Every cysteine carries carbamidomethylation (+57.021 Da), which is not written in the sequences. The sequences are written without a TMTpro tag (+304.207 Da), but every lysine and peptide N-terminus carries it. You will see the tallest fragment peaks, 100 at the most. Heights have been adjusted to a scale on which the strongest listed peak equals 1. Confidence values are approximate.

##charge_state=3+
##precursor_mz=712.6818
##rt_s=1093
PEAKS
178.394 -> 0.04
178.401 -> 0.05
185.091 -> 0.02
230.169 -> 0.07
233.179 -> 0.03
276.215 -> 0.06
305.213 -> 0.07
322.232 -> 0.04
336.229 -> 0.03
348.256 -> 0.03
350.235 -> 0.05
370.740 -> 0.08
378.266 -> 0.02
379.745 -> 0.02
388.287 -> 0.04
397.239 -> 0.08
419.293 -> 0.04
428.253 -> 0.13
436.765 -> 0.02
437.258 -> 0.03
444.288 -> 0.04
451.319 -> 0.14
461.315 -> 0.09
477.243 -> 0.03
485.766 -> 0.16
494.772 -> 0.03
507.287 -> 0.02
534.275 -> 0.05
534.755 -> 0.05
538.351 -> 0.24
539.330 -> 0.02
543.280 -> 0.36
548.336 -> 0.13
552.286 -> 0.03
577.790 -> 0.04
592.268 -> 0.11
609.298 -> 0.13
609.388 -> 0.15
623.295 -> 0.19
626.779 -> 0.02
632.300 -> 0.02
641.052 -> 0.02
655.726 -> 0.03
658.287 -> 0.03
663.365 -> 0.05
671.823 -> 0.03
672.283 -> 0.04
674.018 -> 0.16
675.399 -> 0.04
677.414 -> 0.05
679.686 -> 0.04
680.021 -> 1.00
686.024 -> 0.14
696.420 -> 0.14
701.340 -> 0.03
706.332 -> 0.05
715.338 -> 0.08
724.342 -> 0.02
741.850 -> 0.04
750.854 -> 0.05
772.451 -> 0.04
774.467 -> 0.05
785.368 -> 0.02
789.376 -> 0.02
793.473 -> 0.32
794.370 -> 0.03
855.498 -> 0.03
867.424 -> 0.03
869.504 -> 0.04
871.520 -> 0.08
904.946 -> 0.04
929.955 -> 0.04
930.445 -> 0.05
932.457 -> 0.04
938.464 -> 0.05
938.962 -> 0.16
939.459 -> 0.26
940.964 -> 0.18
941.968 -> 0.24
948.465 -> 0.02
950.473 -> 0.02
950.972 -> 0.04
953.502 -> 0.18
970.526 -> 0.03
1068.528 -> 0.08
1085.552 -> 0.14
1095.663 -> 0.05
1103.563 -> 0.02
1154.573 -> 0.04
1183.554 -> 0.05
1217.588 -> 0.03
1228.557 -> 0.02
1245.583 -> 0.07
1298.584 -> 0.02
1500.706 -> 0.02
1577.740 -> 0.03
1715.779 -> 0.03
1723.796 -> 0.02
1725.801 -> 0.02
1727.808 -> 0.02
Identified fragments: int PS = 185.091; whole tag = 305.213; b3++ = 336.229; b4-H3PO4++ = 370.740; y5++ = 397.239; b5-H3PO4++ = 428.253; y1 = 451.319; b1 = 461.315; b5++ = 477.243; b6-H3PO4++ = 485.766; b6++ = 534.755; y2 = 538.351; b7-H3PO4++ = 543.280; b7++ = 592.268; y3 = 609.388; b8-H3PO4++ = 623.295; b9-H3PO4++ = 671.823; b8++ = 672.283; parent-H3PO4+++ = 680.021; y4 = 696.420; b10-H3PO4++ = 715.338; b11-H3PO4++ = 750.854; y12-H3PO4++ = 789.376; y5 = 793.473; b12-H3PO4++ = 794.370; b5-H3PO4 = 855.498; y6 = 953.502; b6-H3PO4 = 970.526; y7 = 1068.528; b7-H3PO4 = 1085.552; b8-H3PO4 = 1245.583; y9 = 1298.584; b11-H3PO4 = 1500.706; y12-H3PO4 = 1577.740
Shortlist:
* RPIS[Phospho]DDDCPSASK, very strong, 99%
Formula: C73[13C]14H145N20[15N]4O33PS
Cleavages seen: 11 of 12
Species: Homo sapiens
Measured neutral mass: 2135.024 Da

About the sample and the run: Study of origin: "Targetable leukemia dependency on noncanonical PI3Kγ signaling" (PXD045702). Species: Homo sapiens. Sample conditions: extract: phosphopeptide enrichment (Fe-NTA). Proteins were cut into peptides with trypsin. Which instrument and fragmentation? Orbitrap Fusion Lumos and HCD.